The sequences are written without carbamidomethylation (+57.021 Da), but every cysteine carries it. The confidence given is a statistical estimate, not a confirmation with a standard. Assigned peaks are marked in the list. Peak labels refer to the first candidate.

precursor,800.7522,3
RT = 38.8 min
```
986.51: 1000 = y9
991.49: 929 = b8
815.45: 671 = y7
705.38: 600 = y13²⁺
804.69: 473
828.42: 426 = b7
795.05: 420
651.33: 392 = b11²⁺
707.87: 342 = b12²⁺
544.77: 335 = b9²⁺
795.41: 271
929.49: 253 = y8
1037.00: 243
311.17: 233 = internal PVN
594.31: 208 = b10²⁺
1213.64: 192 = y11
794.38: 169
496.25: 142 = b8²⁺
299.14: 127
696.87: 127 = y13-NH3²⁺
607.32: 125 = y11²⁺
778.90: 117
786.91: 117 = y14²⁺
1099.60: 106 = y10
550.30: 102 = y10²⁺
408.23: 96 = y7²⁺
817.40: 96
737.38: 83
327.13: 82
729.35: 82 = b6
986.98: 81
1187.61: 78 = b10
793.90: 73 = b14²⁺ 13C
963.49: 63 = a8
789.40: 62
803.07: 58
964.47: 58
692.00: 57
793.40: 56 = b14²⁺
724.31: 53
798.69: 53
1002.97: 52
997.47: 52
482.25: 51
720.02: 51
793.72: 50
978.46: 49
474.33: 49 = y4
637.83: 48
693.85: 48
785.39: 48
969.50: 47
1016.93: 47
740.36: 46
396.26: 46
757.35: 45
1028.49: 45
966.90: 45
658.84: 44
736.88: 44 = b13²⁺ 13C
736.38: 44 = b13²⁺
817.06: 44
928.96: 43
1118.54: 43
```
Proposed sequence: LLHSDYVYPVNIGNPDEITIK (confidence 0.99)
Calculated monoisotopic mass: 2399.2373 Da; Precursor mass error: -1.0 ppm; Matched intensity: 67%; Cleavages seen: 10 of 20; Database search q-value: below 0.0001; Precursor neutral mass: 2399.235 Da

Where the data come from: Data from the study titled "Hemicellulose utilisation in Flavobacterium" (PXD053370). Organism: Flavobacterium sp. F52. Experimental condition: strain: DSM2064 (UW101); material: whole cells; medium: minimal A medium with xyloglucan. The peptides come from proteins digested with trypsin. Source instrument: Orbitrap Fusion.